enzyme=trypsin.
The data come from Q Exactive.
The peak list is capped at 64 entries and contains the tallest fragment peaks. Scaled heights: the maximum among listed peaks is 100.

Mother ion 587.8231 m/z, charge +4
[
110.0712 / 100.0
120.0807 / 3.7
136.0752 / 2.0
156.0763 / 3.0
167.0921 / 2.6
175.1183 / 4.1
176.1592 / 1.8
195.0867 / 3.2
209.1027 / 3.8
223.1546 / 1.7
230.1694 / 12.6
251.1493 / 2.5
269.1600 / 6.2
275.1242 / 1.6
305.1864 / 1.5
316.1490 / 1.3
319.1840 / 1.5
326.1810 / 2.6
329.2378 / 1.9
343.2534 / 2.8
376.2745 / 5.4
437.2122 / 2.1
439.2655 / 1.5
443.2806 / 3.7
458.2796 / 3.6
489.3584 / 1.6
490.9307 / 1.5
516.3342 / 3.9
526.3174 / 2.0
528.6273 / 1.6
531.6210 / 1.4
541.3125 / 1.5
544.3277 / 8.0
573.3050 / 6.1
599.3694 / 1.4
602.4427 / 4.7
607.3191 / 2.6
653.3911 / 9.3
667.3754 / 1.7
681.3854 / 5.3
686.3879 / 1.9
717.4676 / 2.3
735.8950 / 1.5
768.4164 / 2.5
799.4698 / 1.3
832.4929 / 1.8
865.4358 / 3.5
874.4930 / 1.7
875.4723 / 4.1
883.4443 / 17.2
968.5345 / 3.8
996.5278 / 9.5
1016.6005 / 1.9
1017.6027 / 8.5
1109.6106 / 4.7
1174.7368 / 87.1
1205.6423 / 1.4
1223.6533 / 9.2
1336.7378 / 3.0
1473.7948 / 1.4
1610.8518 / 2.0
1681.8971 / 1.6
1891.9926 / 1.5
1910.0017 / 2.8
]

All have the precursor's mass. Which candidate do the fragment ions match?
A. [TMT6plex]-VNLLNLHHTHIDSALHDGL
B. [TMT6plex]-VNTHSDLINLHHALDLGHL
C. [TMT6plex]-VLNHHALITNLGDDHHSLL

Candidate B, [TMT6plex]-VNTHSDLINLHHALDLGHL.

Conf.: near certain, 99%
Identified fragments: {"immonium H": 110.07, "internal GH-28": 167.09, "internal GH": 195.09, "internal HA": 209.10, "tag ion": 230.17, "y2-18": 251.15, "y2": 269.16, "internal HH": 275.12, "internal SDL": 316.15, "y3": 326.18, "b1": 329.24, "internal HALD": 437.21, "y4": 439.27, "b2": 443.28, "a3": 516.33, "b3-18": 526.32, "b3": 544.33, "a4": 653.39, "y6": 667.38, "b4": 681.39, "b5": 768.42, "b6-18": 865.44, "y8": 875.47, "b6": 883.44, "a7": 968.53, "b7": 996.53, "b8": 1109.61, "b9-18": 1205.64, "b9": 1223.65, "b10": 1336.74, "b11": 1473.79, "b12": 1610.85, "b13": 1681.90, "b15-18": 1891.99, "b15": 1910.00}